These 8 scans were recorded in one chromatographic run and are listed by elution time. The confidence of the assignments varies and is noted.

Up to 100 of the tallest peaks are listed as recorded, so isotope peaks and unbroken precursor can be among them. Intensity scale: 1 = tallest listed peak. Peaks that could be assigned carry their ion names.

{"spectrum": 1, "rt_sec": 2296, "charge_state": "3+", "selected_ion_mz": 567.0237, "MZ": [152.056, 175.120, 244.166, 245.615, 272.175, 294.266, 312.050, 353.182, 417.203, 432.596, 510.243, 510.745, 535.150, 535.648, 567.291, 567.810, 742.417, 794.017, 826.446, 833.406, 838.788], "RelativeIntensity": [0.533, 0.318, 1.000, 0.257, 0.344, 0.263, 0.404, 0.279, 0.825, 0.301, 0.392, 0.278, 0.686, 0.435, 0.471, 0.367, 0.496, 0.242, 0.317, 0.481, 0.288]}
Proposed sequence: no reliable match

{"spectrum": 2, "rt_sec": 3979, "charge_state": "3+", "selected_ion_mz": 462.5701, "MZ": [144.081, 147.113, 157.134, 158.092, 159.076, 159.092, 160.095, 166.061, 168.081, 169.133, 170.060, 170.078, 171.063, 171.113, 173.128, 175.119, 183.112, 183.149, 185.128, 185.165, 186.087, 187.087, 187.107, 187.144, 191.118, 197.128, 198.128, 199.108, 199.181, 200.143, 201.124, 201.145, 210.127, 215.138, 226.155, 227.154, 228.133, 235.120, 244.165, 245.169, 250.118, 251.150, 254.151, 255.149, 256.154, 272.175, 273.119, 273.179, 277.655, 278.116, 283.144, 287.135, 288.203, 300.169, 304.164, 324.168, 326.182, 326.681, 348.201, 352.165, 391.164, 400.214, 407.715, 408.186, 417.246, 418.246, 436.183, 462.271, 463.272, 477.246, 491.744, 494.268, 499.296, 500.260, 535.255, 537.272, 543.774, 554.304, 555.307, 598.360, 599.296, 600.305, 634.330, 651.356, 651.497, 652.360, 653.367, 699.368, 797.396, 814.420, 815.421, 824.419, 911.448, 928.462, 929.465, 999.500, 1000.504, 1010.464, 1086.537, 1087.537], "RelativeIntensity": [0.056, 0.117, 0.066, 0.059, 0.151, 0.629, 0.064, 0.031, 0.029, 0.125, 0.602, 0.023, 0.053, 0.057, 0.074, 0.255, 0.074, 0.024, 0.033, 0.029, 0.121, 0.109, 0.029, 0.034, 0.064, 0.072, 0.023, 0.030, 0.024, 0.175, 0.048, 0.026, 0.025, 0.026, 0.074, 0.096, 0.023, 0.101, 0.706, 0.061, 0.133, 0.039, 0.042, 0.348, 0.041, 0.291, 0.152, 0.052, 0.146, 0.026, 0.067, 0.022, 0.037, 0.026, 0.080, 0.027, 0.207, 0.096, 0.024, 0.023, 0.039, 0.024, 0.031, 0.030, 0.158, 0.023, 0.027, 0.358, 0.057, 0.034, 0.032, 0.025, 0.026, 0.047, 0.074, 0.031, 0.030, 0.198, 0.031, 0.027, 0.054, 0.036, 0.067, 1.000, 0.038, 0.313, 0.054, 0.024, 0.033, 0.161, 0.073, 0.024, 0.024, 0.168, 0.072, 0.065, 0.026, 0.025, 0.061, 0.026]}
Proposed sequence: unknown

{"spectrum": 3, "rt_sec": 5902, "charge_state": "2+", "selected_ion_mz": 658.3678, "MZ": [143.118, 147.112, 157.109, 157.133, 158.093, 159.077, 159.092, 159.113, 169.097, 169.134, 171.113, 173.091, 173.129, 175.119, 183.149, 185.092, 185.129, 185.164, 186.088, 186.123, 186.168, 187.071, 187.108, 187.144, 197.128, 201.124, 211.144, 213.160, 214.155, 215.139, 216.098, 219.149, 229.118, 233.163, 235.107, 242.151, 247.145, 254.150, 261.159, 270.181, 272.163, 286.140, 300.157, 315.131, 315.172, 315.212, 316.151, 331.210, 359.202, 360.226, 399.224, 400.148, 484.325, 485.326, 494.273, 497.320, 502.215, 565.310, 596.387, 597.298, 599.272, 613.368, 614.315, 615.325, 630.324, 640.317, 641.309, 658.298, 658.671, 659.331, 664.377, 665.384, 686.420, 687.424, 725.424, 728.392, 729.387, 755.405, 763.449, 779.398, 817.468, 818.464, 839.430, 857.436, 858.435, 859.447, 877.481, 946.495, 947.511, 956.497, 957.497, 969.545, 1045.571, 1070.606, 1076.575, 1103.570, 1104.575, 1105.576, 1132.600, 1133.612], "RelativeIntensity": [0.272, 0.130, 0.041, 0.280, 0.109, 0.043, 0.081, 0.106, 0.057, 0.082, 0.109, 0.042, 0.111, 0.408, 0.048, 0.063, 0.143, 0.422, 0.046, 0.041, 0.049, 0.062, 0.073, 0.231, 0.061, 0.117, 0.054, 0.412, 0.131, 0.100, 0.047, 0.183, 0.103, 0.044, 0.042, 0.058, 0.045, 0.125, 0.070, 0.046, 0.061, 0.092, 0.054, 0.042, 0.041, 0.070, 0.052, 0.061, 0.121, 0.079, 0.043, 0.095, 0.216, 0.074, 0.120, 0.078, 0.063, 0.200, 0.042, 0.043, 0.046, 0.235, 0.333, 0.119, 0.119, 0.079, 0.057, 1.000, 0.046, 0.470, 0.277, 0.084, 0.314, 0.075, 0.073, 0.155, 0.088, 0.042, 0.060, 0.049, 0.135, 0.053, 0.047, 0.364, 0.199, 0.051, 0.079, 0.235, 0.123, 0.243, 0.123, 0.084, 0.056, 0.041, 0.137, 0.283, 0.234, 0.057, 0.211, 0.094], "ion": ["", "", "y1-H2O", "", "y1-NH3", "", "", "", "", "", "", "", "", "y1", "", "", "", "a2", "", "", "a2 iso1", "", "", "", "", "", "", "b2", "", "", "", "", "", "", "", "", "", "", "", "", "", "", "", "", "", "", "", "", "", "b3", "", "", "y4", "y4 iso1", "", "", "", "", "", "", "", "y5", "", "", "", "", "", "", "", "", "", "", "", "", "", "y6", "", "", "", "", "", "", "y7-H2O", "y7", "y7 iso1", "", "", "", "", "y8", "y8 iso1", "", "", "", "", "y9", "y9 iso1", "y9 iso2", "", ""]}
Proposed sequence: VLFVEDEPLVR
Certainty: firm
Close rivals: none in contention
Error: +2.0 ppm; Share of listed intensity explained: 29%; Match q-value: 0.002

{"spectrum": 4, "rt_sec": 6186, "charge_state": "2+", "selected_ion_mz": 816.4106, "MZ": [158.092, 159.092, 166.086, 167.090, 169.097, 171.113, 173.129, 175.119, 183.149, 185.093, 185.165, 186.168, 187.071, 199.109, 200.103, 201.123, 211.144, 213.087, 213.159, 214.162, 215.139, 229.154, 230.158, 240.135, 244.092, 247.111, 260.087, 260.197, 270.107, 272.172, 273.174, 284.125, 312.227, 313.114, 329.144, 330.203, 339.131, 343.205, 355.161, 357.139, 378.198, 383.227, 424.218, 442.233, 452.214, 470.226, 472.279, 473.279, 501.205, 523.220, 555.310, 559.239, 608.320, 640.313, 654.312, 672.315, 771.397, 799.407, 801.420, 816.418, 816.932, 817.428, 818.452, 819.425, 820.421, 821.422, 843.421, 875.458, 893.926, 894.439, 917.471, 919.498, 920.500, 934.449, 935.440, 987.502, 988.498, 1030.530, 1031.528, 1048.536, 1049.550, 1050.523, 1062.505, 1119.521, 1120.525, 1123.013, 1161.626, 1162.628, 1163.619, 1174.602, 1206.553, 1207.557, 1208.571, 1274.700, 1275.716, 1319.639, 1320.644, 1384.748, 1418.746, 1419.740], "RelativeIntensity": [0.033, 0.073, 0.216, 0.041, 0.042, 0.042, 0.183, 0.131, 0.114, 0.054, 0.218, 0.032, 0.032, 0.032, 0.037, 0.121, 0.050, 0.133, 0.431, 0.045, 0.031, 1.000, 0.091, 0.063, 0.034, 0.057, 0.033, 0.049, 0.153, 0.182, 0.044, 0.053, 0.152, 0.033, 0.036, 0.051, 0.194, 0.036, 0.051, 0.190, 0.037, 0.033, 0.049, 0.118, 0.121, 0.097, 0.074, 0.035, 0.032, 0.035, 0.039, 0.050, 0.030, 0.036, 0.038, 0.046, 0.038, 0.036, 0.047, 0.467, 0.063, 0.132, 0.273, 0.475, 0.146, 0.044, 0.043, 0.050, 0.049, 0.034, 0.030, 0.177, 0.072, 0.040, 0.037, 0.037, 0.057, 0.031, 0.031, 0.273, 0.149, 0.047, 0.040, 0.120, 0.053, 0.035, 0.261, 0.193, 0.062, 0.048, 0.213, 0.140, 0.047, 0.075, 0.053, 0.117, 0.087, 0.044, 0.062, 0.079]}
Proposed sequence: unidentified

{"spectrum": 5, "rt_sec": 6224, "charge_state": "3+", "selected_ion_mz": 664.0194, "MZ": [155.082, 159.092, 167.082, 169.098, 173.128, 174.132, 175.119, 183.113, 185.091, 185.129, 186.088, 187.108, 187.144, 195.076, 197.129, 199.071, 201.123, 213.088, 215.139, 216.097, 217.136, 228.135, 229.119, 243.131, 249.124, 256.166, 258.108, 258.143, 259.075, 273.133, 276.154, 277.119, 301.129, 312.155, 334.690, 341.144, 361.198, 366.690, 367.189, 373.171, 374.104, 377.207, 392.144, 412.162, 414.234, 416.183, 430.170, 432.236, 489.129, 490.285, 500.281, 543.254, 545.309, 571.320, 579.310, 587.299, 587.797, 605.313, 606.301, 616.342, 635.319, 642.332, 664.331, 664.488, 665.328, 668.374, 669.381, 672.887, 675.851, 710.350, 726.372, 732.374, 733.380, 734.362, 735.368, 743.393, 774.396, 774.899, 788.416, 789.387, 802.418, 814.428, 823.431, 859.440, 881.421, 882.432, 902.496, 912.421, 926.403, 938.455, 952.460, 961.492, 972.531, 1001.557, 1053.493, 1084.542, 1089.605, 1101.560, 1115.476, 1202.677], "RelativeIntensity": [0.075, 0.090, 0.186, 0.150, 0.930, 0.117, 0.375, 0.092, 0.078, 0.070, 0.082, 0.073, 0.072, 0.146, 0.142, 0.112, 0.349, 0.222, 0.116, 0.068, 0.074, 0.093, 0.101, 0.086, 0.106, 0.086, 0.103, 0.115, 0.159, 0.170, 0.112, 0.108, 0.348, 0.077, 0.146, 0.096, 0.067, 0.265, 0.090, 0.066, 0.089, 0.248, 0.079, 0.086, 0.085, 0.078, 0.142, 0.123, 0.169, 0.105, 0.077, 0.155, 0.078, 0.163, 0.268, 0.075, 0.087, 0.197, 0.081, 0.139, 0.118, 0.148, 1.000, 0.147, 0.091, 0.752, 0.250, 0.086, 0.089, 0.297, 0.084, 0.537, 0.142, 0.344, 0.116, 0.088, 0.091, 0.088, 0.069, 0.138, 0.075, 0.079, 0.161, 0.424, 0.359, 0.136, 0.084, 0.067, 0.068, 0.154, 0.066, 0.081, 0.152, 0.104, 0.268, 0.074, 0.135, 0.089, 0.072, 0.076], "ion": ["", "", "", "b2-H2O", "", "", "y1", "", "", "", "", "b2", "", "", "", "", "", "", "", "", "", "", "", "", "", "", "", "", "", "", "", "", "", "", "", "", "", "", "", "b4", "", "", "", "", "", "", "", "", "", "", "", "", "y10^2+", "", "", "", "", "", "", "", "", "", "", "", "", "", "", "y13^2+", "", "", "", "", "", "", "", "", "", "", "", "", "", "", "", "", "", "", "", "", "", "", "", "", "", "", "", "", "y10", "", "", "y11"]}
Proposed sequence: VSDAAAMAALGVDKPFASIR
Certainty: tentative
Close rivals: none in contention
Probably co-isolated: HYEIVFIVHPDQSEQVPAM[Oxidation]IER, charge 4, m/z 664.08; its peaks: b2 301.129, b3 430.170, b4 543.254, y5 635.319, y6 732.374

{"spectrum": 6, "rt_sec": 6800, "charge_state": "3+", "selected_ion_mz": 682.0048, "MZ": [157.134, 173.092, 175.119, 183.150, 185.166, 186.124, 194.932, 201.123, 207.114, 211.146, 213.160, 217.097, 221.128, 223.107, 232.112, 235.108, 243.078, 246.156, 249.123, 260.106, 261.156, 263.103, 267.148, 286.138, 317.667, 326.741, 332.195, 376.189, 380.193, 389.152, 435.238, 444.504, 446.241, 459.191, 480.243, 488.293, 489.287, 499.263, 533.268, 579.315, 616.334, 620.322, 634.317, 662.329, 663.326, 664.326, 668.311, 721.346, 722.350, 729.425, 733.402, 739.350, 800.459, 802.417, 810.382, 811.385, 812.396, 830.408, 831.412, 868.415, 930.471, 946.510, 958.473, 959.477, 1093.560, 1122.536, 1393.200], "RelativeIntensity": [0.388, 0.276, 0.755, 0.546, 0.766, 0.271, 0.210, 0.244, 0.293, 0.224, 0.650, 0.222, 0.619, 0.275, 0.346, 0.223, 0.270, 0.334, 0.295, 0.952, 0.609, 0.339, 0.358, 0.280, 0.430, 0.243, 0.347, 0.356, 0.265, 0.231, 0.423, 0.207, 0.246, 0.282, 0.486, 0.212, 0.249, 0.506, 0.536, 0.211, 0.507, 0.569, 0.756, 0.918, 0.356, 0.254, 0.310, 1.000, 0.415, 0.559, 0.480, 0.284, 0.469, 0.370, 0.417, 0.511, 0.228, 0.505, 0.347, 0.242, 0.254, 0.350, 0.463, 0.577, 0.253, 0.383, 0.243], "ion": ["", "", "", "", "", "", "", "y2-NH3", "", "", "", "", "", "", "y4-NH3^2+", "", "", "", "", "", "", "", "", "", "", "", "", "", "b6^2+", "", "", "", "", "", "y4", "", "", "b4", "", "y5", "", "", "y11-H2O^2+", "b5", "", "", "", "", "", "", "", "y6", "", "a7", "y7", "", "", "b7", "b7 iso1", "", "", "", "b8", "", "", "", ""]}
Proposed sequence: LRNDYPAQYIAC[Carbamidomethyl]VFDAK
Certainty: firm
Close rivals: none in contention
Error: +2.0 ppm; Share of listed intensity explained: 23%; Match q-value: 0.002

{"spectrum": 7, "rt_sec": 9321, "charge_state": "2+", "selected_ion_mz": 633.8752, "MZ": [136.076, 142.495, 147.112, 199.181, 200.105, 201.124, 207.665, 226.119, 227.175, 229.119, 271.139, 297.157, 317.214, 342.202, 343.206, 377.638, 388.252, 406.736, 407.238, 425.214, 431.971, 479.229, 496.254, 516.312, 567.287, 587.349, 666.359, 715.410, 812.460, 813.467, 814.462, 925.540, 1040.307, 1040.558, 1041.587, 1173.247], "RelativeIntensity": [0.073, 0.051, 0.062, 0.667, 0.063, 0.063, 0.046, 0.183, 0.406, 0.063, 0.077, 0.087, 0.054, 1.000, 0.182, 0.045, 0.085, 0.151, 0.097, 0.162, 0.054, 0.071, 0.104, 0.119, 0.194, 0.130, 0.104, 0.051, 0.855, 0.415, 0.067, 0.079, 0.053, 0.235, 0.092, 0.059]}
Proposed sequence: unassigned

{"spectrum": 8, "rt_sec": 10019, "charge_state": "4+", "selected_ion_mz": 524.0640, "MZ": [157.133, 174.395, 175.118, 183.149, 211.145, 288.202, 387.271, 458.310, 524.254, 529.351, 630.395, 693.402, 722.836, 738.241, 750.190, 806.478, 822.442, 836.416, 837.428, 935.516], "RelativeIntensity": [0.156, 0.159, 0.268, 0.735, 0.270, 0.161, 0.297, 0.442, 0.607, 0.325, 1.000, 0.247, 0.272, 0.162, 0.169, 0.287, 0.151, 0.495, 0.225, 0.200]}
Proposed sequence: unknown

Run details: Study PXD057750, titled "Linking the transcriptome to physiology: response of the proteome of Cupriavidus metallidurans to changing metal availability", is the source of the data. Sample from Cupriavidus metallidurans CH34. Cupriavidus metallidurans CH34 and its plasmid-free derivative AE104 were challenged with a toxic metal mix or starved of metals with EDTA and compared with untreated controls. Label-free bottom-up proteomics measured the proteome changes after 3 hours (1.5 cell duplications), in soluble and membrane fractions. Ultrasonication, ultracentrifugation into soluble and membrane fractions, SP3 digestion with trypsin/Lys-C, C18 cleanup; 180 min nanoLC gradient, Orbitrap Exploris 480 with FAIMS, label-free. Conditions of this sample: medium: Tris-buffered mineral salt medium with sodium gluconate. The protease here was trypsin. Acquired on Orbitrap Exploris 480 with HCD.